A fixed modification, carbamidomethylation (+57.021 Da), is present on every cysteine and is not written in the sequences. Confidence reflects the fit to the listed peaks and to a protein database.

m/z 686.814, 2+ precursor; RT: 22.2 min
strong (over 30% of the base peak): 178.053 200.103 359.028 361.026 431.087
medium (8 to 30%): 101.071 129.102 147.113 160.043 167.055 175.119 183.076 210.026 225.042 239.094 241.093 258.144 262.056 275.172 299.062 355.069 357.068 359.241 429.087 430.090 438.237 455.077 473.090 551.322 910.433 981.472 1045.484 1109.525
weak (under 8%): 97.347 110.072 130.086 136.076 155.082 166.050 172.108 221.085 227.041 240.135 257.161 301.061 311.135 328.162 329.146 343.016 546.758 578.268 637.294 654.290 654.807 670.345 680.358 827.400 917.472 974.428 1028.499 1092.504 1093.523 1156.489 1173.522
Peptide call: AQQAM[+15.9949]M[+15.9949]ELYQK (0.99)
Matched intensity: 35%
Bond coverage: 9 of 10
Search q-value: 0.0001
Observed mass: 1371.613 Da
Residues whose order the peaks leave open: A1-Q2
Annotation: 101.071 = immonium Q | 129.102 = y(1)-18 | 130.086 = y(1)-17 | 136.076 = immonium Y | 147.113 = y(1) | 172.108 = a(2) | 183.076 = b(2)-17 | 200.103 = b(2) | 257.161 = y(2)-18 | 258.144 = y(2)-17 | 275.172 = y(2) | 311.135 = b(3)-17 | 328.162 = b(3) | 438.237 = y(3) | 551.322 = y(4) | 578.268 = y(9)-18^2+ | 680.358 = y(5) | 827.400 = y(6) | 910.433 = y(7)-64 | 974.428 = y(7) | 981.472 = y(8)-64 | 1045.484 = y(8) | 1109.525 = y(9)-64 | 1156.489 = y(9)-17 | 1173.522 = y(9)

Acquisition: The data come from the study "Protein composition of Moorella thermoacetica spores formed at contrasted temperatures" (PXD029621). Species sampled: Moorella thermoacetica ATCC 39073. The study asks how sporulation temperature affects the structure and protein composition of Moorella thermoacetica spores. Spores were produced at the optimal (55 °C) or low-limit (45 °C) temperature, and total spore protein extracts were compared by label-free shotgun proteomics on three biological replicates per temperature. Sample conditions: strain: ATCC 39073; material: spores; treatment: sporulation at 55 °C; medium: meat liver agar; extract: total spore protein extract. Digestion was done with trypsin. Tandem mass spectra were obtained on Exactive Plus by means of HCD fragmentation.